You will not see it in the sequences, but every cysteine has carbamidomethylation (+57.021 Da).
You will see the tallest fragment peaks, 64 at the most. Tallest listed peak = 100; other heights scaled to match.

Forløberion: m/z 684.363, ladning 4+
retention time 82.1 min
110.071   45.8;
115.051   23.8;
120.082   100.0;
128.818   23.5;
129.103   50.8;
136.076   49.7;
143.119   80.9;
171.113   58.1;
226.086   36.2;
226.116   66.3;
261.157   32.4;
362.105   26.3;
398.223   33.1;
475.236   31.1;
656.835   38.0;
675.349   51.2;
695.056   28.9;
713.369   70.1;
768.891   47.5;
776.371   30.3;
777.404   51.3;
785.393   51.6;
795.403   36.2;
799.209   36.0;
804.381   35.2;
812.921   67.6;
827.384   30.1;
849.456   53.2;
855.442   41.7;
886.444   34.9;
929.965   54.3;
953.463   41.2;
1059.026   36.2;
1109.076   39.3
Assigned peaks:
Imm-F 120.082
a2 143.119
y11(2+) 713.369
y13(2+) 812.921
b2 171.113
y15(2+) 929.965
y20(3+) 785.393
y12(2+) 777.404
y1-H2O 129.103
y12-NH3(2+) 768.891
Imm-H 110.071
y22(3+) 855.442
y19(2+) 1109.076
y10(2+) 656.835
y14(2+) 886.444
y2 261.157
Proposed peptides:
#1 VAPLHTSGLSFAQLQDLCRELHNK | 90%
Mods: only the fixed ones
Share of listed intensity explained: 56%
Backbone bonds with an ion: 10 of 23
Protein: Troponin I, slow skeletal muscle (TNNI1, A0ABM5G6G3)
Protein's organism: Pogona vitticeps
Measured neutral mass: 2733.423 Da
Residues whose order the peaks leave open: V1-A2, P3-L4, T6-L9, Q15-H22, N23-K24

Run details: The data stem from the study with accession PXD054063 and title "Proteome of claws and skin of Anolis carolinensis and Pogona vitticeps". Organisms in this study: Anolis carolinensis and Pogona vitticeps. The study tests whether genes linked to claws (hair keratin homologs and epidermal differentiation complex genes EDYM1 and EDCCs) are expressed as proteins in lizard claws. Claws or claw-bearing toes and skin of the green anole and bearded dragon were compared by shotgun proteomics. Conditions of this sample: material: back skin. Cleavage enzyme: trypsin. Which instrument and fragmentation? Orbitrap Exploris 480 and HCD.